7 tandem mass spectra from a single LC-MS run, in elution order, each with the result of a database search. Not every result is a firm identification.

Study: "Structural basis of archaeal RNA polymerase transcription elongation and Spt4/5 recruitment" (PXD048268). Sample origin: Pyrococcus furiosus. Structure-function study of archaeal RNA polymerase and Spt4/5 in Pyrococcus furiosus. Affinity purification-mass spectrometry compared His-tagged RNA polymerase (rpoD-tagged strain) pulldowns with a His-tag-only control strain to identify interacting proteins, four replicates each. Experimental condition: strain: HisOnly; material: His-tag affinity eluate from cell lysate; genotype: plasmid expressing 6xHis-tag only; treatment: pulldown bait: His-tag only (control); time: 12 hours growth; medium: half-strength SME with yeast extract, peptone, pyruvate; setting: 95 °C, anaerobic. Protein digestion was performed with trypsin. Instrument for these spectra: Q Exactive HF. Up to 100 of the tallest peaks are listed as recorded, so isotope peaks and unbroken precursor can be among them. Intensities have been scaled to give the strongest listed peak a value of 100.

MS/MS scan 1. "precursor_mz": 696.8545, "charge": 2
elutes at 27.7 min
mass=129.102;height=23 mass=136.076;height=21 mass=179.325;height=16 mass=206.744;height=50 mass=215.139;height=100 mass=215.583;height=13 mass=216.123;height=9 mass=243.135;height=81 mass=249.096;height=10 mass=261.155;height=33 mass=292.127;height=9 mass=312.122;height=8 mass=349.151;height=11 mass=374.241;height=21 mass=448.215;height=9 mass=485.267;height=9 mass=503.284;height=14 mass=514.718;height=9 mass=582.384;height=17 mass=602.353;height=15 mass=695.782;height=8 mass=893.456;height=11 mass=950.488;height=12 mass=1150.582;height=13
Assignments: 129.102 = y1-H2O; 136.076 = imm. Y; 215.139 = a2; 243.135 = b2; 261.155 = y2; 349.151 = int(GYQ); 374.241 = y3; 485.267 = y4-H2O; 503.284 = y4; 602.353 = y5; 950.488 = y8; 1150.582 = y10
First choice: LEEAGYQVELNK [confident]
Calculated mass: 1391.6933 Da | Precursor error: +0.9 ppm | Protein match: DUF1858 domain-containing protein (PFDSM3638_03455, A0A5C0XQ83) | Location: 45-56

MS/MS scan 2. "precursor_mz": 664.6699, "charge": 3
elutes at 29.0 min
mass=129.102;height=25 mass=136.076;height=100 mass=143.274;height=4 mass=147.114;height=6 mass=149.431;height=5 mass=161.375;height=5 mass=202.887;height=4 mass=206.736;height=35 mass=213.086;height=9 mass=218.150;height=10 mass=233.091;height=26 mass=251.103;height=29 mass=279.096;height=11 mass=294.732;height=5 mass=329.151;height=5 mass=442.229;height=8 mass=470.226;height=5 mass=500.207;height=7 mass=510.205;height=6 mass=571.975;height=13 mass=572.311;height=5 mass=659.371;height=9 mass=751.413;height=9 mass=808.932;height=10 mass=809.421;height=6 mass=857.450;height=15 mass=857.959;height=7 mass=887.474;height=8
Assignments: 129.102 = y1-H2O; 136.076 = imm. Y; 147.114 = y1; 213.086 = int(DP); 218.150 = y2; 251.103 = a2; 279.096 = b2; 442.229 = int(AEQI); 470.226 = int(PDSGL); 571.975 = y16³⁺; 572.311 = y16³⁺ 13C; 659.371 = y6; 751.413 = y14²⁺; 808.932 = y15²⁺; 857.450 = y16²⁺; 857.959 = y16²⁺ 13C; 887.474 = y8
First choice: YDPDSGLTQKEVAEQIAK [fairly confident]
Calculated mass: 1990.9848 Da | Precursor error: +1.6 ppm | Protein match: Uncharacterized HTH-type transcriptional regulator PF0250 (PF0250, Q8U445) | Location: 75-92

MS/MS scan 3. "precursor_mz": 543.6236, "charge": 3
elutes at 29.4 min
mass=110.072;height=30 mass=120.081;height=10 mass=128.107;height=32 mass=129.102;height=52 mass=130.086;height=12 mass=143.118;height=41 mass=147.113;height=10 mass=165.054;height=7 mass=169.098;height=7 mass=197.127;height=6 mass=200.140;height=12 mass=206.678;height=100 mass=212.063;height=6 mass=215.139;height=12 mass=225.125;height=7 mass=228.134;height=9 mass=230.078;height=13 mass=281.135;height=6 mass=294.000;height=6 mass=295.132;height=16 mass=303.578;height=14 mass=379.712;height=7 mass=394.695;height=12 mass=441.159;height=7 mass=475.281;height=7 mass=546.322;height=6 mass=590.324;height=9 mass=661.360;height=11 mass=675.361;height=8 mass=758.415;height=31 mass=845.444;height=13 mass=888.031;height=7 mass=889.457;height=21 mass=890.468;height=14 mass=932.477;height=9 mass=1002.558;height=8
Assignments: 129.102 = y1-H2O; 130.086 = y1-NH3; 147.113 = y1; 200.140 = a3; 228.134 = b3; 475.281 = y4; 546.322 = y5; 675.361 = y6; 889.457 = y8; 890.468 = y8 13C; 1002.558 = y9
First choice: AGVGLDNIDVEAAKEK [fairly confident]
Calculated mass: 1627.8417 Da | Precursor error: +4.4 ppm | Protein match: Phosphoglycerate dehydrogenase (PF1394, Q8U135) | Location: 70-85

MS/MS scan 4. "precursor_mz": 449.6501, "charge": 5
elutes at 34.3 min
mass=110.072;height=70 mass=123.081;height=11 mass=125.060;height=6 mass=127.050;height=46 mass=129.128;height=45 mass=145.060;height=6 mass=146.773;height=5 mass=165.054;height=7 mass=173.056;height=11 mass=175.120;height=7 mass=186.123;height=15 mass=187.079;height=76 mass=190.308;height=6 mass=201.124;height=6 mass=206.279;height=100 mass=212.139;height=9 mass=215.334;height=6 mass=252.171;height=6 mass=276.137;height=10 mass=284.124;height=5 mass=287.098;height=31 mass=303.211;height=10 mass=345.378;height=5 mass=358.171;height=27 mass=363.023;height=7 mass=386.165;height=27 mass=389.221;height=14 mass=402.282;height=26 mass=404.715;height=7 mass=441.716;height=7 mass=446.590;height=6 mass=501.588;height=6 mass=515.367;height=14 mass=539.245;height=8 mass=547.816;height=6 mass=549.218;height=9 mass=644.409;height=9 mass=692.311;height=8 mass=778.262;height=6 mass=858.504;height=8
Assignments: 110.072 = imm. H; 212.139 = b2-CH4SO; 276.137 = b2; 303.211 = y2; 389.221 = b3; 402.282 = y3; 515.367 = y4; 547.816 = y9²⁺; 644.409 = y5; 858.504 = y7
First choice: M[Oxidation]KLPLGHDLEHVDVELVRK [fairly confident]
Calculated mass: 2243.2096 Da | Precursor error: +2.0 ppm | Protein match: Toprim domain-containing protein (PF1867, Q8TZW0) | Location: 89-107

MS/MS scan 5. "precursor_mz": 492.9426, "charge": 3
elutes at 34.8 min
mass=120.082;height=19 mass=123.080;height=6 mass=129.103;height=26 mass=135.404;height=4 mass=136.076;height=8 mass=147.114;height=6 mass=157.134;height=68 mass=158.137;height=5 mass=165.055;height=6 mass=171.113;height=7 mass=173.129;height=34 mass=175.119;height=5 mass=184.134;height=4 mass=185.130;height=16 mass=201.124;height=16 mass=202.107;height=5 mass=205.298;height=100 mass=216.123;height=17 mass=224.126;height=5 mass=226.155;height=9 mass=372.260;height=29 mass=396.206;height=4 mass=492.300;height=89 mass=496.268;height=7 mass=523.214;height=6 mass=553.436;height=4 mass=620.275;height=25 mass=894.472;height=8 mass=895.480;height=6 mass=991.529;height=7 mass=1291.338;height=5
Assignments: 120.082 = imm. F; 129.103 = y1-H2O; 136.076 = imm. Y; 147.114 = y1; 157.134 = a2; 158.137 = a2 13C; 185.130 = b2; 372.260 = y3; 496.268 = y8²⁺; 620.275 = int(PPFYD); 894.472 = y7; 895.480 = y7 13C; 991.529 = y8
First choice: AITVTPPFYDPKK [fairly confident]
Calculated mass: 1475.8024 Da | Precursor error: +2.4 ppm | Protein match: Probable aminomethyltransferase (gcvT, Q8U185) | Location: 379-391

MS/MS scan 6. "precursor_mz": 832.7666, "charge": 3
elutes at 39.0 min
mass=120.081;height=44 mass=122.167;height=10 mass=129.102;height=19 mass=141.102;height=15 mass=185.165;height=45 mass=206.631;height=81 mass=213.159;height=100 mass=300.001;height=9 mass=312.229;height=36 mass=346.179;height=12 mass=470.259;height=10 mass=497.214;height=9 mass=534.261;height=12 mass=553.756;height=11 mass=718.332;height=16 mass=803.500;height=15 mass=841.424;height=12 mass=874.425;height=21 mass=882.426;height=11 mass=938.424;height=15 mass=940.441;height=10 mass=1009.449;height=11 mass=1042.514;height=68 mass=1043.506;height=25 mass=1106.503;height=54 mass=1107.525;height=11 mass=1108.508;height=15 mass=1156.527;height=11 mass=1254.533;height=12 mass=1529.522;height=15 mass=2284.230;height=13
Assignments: 120.081 = imm. F; 534.261 = y4; 553.756 = y10²⁺; 718.332 = y6-CH4SO; 803.500 = b7; 874.425 = y8-CH4SO; 938.424 = y8; 1009.449 = y9; 1042.514 = y10-CH4SO; 1106.503 = y10
First choice: VKLVYTVPTFQNPAGVTM[Oxidation]TEER [tentative]

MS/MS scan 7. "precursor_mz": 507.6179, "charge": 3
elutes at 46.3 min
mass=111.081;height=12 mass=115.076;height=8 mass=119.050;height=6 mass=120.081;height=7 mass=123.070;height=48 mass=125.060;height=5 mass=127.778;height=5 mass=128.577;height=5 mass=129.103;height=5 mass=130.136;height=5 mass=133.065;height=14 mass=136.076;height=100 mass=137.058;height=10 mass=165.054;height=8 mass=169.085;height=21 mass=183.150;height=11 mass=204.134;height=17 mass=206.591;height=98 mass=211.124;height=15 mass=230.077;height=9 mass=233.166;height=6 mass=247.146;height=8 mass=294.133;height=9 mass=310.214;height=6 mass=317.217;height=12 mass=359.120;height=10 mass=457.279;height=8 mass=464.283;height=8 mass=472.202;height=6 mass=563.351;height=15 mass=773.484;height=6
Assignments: 120.081 = imm. F; 129.103 = y1-H2O; 136.076 = imm. Y; 204.134 = y2; 317.217 = y3; 359.120 = int(DNE); 457.279 = int(PIVF); 464.283 = y4; 472.202 = int(LDNE); 563.351 = y5; 773.484 = y7
First choice: ILDNEYPIVFIGK [fairly confident]
Calculated mass: 1519.8286 Da | Precursor error: +2.1 ppm | Protein match: S-layer protein (PFDSM3638_07005, A0A5C0XQN4) | Location: 272-284